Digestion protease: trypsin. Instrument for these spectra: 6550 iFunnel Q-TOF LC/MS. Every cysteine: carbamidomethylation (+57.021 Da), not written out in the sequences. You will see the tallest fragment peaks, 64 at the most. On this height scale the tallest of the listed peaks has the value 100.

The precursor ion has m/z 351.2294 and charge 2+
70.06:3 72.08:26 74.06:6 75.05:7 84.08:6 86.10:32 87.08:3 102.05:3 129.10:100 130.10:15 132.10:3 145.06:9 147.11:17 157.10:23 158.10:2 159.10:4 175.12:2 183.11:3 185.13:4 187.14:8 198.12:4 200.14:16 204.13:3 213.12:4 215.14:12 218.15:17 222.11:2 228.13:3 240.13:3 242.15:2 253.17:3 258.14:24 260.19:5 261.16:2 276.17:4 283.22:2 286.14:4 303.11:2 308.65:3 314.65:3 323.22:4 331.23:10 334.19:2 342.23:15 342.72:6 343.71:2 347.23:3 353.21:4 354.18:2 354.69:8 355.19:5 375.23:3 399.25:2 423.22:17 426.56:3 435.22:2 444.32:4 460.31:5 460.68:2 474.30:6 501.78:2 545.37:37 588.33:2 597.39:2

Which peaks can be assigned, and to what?
147.11 = y1 +K, 218.15 = y2 +A, 331.23 = y3 +L, 444.32 = y4 +I, 545.37 = y5 +T, 157.10 = b2 +GV, 258.14 = b3 +T, 200.14 = y2-H2O, 240.13 = b3-H2O, 129.10 = a2, 342.23 = prec-H2O++, 342.72 = prec-NH3++, 185.13 = internal LA, 187.14 = internal TI-CO, 215.14 = internal TI, 72.08 = imm. V, 74.06 = imm. T, 84.08 = imm. K-NH3, 86.10 = imm. L/I

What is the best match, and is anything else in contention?
GVTILAK
P(correct): 0.99

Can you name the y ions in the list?
y1, y2, y3, y4 and y5.

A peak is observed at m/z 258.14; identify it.
For m/z 258.14, the assignment is b3: the first 3 residues (GVT), charge 1+.

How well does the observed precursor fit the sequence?
The calculated m/z comes out at 351.2314, for an error of -5.8 ppm.